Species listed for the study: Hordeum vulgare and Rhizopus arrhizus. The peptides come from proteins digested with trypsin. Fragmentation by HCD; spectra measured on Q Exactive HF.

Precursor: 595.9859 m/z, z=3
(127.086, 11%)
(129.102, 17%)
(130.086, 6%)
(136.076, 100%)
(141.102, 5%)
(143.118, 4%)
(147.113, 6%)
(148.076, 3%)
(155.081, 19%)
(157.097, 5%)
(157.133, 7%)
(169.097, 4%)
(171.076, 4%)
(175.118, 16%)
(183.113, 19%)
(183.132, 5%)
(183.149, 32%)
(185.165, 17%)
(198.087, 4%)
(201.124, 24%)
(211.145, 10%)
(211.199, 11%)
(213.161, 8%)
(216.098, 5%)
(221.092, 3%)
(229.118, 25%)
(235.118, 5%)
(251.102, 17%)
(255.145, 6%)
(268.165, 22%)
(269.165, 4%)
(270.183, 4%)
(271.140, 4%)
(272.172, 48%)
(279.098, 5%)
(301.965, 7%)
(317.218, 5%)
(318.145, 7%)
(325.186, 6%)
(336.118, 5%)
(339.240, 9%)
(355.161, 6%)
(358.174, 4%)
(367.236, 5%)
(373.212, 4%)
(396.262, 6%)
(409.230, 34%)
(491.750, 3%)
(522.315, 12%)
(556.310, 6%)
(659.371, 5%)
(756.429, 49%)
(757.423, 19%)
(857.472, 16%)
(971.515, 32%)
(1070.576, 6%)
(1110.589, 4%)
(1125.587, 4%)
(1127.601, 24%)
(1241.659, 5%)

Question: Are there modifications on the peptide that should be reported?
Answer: Negative.

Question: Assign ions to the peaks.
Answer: y1 at 175.118 | y2 at 272.172 | y3 at 409.230 | y4 at 522.315 | y5 at 659.371 | y6 at 756.429 | y7 at 857.472 | y8 at 971.515 | y9 at 1070.576 | y10 at 1127.601 | b2 at 229.118 | y2-NH3 at 255.145 | y10-NH3 at 1110.589 | a2 at 201.124 | int. GP-CO at 127.086 | int. GV-CO at 129.102 | int. GP at 155.081 | int. GV at 157.097 | int. PL-CO at 183.149 | int. NT-H2O at 198.087 | int. PL at 211.145 | int. NT at 216.098 | int. YG at 221.092 | int. PH at 235.118 | int. DY-CO at 251.102 | int. GPL at 268.165 | int. LGV at 270.183 | int. GVN at 271.140 | int. DY at 279.098 | int. YGP at 318.145 | int. GPLG at 325.186 | int. DYG at 336.118 | int. PLGV at 367.236 | immonium Y at 136.076

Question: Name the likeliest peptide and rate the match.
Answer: IDYGPLGVNTPHIHPR
Assignment confidence: very strong, 99%